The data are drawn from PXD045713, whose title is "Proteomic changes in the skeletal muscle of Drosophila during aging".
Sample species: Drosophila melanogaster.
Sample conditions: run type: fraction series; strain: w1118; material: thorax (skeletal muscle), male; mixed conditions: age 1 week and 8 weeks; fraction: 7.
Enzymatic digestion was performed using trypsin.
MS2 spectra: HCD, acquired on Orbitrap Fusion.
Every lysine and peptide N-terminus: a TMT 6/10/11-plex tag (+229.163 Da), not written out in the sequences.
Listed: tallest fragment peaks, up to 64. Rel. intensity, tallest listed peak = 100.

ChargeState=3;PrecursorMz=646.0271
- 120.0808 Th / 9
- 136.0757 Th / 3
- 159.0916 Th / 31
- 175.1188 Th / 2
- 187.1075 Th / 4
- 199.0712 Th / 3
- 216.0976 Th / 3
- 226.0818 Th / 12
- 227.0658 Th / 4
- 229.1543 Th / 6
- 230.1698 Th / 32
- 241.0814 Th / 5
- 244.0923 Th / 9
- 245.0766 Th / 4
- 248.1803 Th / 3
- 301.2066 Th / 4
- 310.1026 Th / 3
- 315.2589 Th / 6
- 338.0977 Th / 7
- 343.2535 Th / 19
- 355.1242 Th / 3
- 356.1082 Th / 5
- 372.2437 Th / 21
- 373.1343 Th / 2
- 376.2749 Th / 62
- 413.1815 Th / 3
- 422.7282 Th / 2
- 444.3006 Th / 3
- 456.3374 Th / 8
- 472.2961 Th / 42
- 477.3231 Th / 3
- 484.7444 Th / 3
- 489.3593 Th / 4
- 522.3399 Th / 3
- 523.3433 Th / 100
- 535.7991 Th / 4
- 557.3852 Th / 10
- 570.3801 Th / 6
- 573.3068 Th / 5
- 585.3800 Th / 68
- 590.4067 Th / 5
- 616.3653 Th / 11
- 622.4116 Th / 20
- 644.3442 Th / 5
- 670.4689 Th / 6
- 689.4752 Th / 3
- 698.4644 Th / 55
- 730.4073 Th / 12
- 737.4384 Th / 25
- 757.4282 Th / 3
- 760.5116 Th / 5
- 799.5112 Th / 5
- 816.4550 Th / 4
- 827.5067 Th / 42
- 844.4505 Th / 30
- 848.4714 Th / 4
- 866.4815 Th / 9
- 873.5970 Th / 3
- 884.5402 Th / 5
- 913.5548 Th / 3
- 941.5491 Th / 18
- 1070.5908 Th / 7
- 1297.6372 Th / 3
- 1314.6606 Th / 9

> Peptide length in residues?
A total of 12 residues.

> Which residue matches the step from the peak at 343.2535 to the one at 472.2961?
Difference 129.0426, in line with glutamate (E) (residue mass 129.0426).

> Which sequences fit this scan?
1. IEIIENEEDVFK [confident, 99%]

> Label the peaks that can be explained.
376.2749 (y1+), 523.3433 (y2+), 622.4116 (y3+), 737.4384 (y4+), 866.4815 (y5+), 343.2535 (b1+), 472.2961 (b2+), 585.3800 (b3+), 698.4644 (b4+), 827.5067 (b5+), 941.5491 (b6+), 1070.5908 (b7+), 1314.6606 (b9+), 848.4714 (y5-H2O+), 1297.6372 (b9-NH3+), 315.2589 (a1+), 444.3006 (a2+), 557.3852 (a3+), 670.4689 (a4+), 799.5112 (a5+), 913.5548 (a6+), 216.0976 (int(EN-CO)), 226.0818 (int(EN-H2O)), 227.0658 (int(ED-H2O)), 244.0923 (int(EN)), 245.0766 (int(ED)), 355.1242 (int(ENE-H2O)), 373.1343 (int(ENE)), 120.0808 (F immonium), 230.1698 (cleaved tag)

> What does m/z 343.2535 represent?
At m/z 343.2535: b1+, corresponding to the first residue (I), charge 1+.

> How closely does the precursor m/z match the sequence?
Against the calculated m/z of 646.0275, the error is -0.6 ppm.